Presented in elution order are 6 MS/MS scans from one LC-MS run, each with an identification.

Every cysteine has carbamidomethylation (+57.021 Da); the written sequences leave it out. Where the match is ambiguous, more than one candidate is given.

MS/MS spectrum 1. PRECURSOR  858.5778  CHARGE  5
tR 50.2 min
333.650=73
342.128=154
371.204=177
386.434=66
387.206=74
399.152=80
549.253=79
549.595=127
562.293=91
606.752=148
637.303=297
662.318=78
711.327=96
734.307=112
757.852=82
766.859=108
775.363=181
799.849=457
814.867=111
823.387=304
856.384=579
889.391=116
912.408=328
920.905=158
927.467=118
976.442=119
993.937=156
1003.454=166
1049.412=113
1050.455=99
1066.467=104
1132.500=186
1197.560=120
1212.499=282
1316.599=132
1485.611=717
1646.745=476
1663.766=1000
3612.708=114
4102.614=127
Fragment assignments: y3 371.204 | y5 637.303 | y7 889.391 | y8 1049.412 | y9 1212.499 | y9 2+ 606.752 | y11 1485.611 | y12 2+ 799.849 | y13 2+ 856.384 | y14 2+ 920.905 | b10 1197.560 | b13 2+ 775.363 | b14 1663.766 | y6-H2O 734.307 | y14-NH3 2+ 912.408 | b5-H2O 562.293 | b8-H2O 927.467 | b11-H2O 1316.599 | b13-NH3 2+ 766.859 | b14-NH3 1646.745 | b14-H2O 2+ 823.387 | b17-H2O 2+ 993.937 | b19-NH3 2+ 1066.467 | int(PED) 342.128 | int(LLC) 387.206 | int(PEDG) 399.152
Interpretation: ELTVHHIDHDHTNNPEDGSNWELLCLYCHDHEHSK
Conf.: 0.90
Modifications: only the fixed ones; Mass error: +0.3 ppm; Precursor neutral mass: 4287.853 Da; Stretches of unproven order: E1-D10, H11-N13, P15-W21, C25-L26, H29-D30, H31-E32, H33-K35

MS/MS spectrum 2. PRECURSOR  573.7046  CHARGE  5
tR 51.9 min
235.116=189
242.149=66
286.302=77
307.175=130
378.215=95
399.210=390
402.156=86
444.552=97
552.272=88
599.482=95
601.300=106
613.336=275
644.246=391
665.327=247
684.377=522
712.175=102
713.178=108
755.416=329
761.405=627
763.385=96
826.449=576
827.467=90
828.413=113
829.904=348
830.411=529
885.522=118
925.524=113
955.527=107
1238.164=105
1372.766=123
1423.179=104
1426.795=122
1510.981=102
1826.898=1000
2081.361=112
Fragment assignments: y3 399.210 | y5 613.336 | y5 2+ 307.175 | y6 684.377 | y7 755.416 | y7 2+ 378.215 | y8 826.449 | y9 925.524 | b6 828.413 | b9 2+ 601.300 | b10 2+ 665.327 | b13 2+ 829.904 | b15 1826.898 | b12-H2O 2+ 763.385 | int(QI) 242.149 | b13 2+ 13C 830.411
Interpretation: ERYELHHHVQITDPAIVAAATLSHR
Conf.: 0.90
Modifications: none; Mass error: +0.9 ppm; Precursor neutral mass: 2863.487 Da; Stretches of unproven order: E1-H6, H7-V9, I11-D13, P14-A15, T21-L22, S23-R25

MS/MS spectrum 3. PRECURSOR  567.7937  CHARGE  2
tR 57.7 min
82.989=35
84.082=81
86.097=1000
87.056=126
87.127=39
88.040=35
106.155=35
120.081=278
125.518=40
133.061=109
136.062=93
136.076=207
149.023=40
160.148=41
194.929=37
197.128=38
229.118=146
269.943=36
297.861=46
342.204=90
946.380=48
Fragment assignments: y1 133.061 | b2 229.118 | b3 342.204 | imm L/I 86.097 | imm N 87.056 | imm D 88.040 | imm Y 136.076
Interpretation: LDLIVNGYNN
Conf.: 0.90
Modifications: none; Mass error: +1.0 ppm; Precursor neutral mass: 1133.573 Da; Stretches of unproven order: L1-D2, I4-N9

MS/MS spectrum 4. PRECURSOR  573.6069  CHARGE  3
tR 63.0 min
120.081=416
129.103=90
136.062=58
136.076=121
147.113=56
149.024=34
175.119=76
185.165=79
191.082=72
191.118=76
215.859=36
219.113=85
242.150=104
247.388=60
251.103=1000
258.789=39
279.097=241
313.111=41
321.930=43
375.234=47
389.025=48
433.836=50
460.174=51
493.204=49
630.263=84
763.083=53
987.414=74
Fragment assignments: y1 147.113 | y4 493.204 | y5 630.263 | y8 987.414 | b2 279.097 | y1-H2O 129.103 | a2 251.103 | int(LQ) 242.150 | imm Y 136.076
Interpretation: DYVLQLLEDHCADK
Conf.: 0.90
Modifications: only the fixed ones; Mass error: +0.4 ppm; Precursor neutral mass: 1717.799 Da; Stretches of unproven order: D1-Y2, V3-L6, L7-D9, C11-D13

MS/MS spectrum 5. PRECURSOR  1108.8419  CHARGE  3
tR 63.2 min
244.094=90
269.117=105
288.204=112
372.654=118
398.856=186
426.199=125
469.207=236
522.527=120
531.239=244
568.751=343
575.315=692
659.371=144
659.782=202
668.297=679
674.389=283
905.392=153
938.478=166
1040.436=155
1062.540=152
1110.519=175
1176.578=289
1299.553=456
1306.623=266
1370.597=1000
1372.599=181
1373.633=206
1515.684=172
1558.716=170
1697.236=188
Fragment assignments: y4 575.315 | y5 674.389 | y9 1062.540 | y10 1176.578 | b4 531.239 | b5 668.297 | b9 2+ 568.751 | b10 1299.553 | b11 1370.597 | int(NE) 244.094 | int(PNEQ) 469.207
Interpretation: HM[Oxidation]VFHPNEQYAYCVNELNSSVDVWELK
Conf.: 0.90
Modifications: oxidation on M2; Mass error: +0.7 ppm; Precursor neutral mass: 3323.504 Da; Stretches of unproven order: H1-F4, P6-Q9, Y12-L17, S19-D22, W24-K27

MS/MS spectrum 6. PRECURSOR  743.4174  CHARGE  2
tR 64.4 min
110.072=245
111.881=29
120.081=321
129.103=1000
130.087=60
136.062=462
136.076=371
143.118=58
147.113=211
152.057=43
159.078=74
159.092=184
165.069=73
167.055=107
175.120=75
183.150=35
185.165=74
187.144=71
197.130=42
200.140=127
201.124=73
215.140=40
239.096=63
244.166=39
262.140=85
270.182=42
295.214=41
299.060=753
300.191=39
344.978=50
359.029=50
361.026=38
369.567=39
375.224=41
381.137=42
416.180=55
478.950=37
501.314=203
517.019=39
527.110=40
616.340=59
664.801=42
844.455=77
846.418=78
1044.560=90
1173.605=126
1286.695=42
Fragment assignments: y1 175.120 | y4 501.314 | y5 616.340 | y7 844.455 | y9 1044.560 | y10 1173.605 | y11 1286.695 | b2 200.140 | b3-H2O 295.214
Interpretation: AKLESLVEDLVNR
Conf.: 0.90
Modifications: none; Mass error: +0.3 ppm; Precursor neutral mass: 1484.820 Da; Stretches of unproven order: A1-K2, S5-L6, V7-E8, L10-N12

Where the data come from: Proteomics-type runs of Bacillus samples. Recorded for this sample: organism: Bacillus sp. The peptides result from digestion with trypsin.